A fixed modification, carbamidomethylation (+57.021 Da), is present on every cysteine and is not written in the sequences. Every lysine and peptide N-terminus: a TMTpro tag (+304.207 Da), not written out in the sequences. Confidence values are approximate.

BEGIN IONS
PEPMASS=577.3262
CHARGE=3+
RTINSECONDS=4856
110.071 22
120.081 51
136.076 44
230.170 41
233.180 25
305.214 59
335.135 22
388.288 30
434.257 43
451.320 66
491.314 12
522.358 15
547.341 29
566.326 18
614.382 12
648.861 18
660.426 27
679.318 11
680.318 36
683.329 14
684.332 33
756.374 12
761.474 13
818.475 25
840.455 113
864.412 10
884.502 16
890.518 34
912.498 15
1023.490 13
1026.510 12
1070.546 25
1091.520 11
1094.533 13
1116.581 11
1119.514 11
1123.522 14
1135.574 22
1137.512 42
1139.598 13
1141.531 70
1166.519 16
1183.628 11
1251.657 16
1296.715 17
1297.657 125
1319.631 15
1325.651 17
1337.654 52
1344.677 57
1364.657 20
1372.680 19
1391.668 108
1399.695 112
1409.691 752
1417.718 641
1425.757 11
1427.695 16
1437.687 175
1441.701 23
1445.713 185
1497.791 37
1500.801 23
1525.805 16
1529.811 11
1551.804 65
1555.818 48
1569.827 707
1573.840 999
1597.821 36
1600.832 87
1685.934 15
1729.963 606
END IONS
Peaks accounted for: 120.08 is imm F | 136.08 is imm Y | 305.21 is cleaved tag | 434.26 is b(1) | 451.32 is y(1) | 547.34 is b(2) | 614.38 is y(2) | 648.86 is y(8)(2+) | 660.43 is b(3) | 761.47 is b(4) | 818.48 is y(4) | 884.50 is a(5) | 912.50 is b(5) | 1070.55 is y(6) | 1116.58 is b(7) | 1183.63 is y(7) | 1296.72 is y(8) | 1729.96 is p
Proposed sequence: ELLTEFGYK + a sodium ion in place of a proton (+21.982 Da) (site open) (confidence 40%)

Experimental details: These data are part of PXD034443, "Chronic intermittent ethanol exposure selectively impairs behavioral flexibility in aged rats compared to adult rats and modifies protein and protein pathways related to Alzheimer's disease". The sample was sourced from Rattus norvegicus. Proteins were subjected to digestion with trypsin. Analysis was carried out on Q Exactive HF.